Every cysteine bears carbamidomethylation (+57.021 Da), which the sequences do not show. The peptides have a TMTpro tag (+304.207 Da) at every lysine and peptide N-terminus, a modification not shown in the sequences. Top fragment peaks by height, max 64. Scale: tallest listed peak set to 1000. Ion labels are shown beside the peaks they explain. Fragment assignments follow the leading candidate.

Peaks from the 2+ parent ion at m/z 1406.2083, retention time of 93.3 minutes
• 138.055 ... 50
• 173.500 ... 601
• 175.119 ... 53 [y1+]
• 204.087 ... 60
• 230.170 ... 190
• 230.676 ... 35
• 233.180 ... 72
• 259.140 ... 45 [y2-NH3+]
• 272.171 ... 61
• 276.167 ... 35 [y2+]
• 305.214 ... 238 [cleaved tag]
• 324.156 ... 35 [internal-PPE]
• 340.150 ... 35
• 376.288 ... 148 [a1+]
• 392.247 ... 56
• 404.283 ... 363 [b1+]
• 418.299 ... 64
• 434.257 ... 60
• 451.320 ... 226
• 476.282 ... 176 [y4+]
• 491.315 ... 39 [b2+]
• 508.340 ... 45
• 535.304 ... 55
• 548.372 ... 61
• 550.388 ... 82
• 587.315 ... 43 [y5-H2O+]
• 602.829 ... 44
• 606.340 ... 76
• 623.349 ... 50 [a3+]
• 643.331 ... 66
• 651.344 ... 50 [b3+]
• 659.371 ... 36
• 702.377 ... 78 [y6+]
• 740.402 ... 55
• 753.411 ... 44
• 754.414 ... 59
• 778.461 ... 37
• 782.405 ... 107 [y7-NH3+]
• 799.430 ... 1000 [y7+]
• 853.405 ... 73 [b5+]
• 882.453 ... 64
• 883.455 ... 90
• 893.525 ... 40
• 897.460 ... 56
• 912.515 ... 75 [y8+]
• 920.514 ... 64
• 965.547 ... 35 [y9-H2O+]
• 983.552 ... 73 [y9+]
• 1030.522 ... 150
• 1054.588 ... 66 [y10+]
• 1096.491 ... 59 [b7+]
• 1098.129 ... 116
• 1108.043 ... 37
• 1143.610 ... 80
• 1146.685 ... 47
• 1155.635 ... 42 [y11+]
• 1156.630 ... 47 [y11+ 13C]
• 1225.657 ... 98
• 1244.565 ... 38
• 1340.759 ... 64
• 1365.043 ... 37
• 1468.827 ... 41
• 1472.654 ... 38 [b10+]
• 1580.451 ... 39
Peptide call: VSCSDNEFTQALTAAIPPESLTR, probability 99%
Chemical formula: C114[13C]7H196N30[15N]2O42S | Mass error: -2.2 ppm | Cleavages seen: 15 of 22 | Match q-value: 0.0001 | Observed mass: 2810.402 Da | Order not shown by the fragments: S4-D5, N6-E7, F8-Q10, A11-L12, P18-E19, S20-L21

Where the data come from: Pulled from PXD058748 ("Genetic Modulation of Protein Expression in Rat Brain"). Origin (species): Rattus norvegicus. The sample: material: whole brain. The protein sample was treated with trypsin for digestion. Acquired on Orbitrap Fusion with HCD.